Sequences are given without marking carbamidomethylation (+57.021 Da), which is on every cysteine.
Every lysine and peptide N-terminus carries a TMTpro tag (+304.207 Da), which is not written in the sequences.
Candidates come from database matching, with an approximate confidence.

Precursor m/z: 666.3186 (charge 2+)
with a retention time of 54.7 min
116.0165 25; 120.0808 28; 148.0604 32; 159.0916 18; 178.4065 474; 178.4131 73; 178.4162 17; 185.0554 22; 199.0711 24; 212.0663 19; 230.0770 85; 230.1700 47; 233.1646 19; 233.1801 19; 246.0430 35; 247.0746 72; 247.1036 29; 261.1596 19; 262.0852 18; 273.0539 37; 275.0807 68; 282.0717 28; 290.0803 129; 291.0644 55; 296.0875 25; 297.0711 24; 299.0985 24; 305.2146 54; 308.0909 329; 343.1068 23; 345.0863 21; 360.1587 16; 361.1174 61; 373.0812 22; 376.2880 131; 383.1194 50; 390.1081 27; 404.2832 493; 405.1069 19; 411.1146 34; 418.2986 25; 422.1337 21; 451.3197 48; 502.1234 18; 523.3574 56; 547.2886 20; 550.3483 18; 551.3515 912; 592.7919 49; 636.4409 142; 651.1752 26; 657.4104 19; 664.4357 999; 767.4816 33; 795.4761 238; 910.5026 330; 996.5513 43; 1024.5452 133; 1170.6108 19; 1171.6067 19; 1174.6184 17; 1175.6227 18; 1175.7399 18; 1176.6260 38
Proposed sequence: VFIMDNCE - 0.99
Molecular formula: C51[13C]7H91N11[15N]2O18S2; Calculated monoisotopic mass: 1330.6222 Da; Intensity explained: 75%; Bonds covered: 7 of 7; Protein: Heat shock protein HSP 90-alpha (HSP90AA1, P07900); Protein positions: 368-375; Precursor neutral mass: 1330.623 Da; Peptide ends: one end was not made by the enzyme; Order not shown by the fragments: none
What each peak is: immonium F = 120.0808, y1 = 148.0604, internal DN = 230.0770, internal FI-CO = 233.1646, internal MD = 247.0746, internal FI = 261.1596, internal NC = 275.0807, y2-H2O = 290.0803, cleaved tag = 305.2146, y2 = 308.0909, internal IMD = 360.1587, internal MDN = 361.1174, a1 = 376.2880, internal DNC = 390.1081, b1 = 404.2832, y3-NH3 = 405.1069, y3 = 422.1337, a2 = 523.3574, b2 = 551.3515, a3 = 636.4409, y5-NH3 = 651.1752, b3 = 664.4357, a4 = 767.4816, b4 = 795.4761, b5 = 910.5026, a6 = 996.5513, b6 = 1024.5452

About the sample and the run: Organism: Homo sapiens. The sample: strain: HCT116; material: cell lysate; extract: soluble fraction after 48-58 °C heat gradient; multiplexed treatments: water control, O-acetyl-ADP-ribose, ADP-ribose, nicotinamide, NAD, AMP (1 mM each). Protease: trypsin. Instrument = Orbitrap Fusion Lumos; fragmentation = HCD.